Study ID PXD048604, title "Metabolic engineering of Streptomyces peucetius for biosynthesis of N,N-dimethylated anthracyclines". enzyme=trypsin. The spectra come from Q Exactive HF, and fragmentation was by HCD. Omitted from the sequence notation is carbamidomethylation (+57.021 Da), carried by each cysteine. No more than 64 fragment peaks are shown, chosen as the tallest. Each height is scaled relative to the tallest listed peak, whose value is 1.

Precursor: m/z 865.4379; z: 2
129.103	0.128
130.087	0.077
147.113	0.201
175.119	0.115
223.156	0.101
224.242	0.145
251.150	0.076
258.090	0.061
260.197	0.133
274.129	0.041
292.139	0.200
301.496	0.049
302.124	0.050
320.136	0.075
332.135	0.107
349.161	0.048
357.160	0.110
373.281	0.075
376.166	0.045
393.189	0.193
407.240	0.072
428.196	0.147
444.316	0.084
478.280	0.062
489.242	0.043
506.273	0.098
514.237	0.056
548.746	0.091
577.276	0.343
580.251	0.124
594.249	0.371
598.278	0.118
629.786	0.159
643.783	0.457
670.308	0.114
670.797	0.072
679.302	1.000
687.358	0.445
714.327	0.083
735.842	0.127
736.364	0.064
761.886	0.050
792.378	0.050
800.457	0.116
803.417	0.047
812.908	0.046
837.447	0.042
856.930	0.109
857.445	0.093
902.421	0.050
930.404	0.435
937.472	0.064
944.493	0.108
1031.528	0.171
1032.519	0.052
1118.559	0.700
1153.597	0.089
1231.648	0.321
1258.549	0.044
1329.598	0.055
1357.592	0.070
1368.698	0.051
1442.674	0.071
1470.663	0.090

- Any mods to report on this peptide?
  No.

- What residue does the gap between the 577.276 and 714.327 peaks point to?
  The two peaks differ by 137.051; this matches histidine (H), residue mass 137.059.

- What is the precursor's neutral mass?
  1728.861 Da, calculated as (m/z − 1.00728) × 2.

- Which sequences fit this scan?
  - RAAYDHSEPCVAIIK (0.99)

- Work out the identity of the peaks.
  y_1-H2O (129.103), y_1-NH3 (130.087), y_1 (147.113), internal PC (258.090), y_2 (260.197), internal PCV (357.160), y_3 (373.281), internal PCVA (428.196), y_4 (444.316), b_9++ (514.237), b_5 (577.276), b_10++ (594.249), b_11++ (643.783), b_12-H2O++ (670.308), b_12-NH3++ (670.797), b_12++ (679.302), b_6 (714.327), b_13++ (735.842), b_14++ (792.378), y_7 (800.457), precursor-NH3++ (856.930), b_8 (930.404), y_10 (1153.597), a_12 (1329.598), b_12 (1357.592), a_13 (1442.674), b_13 (1470.663)

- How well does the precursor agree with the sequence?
  Since the calculated m/z is 865.4381, the error works out to -0.3 ppm.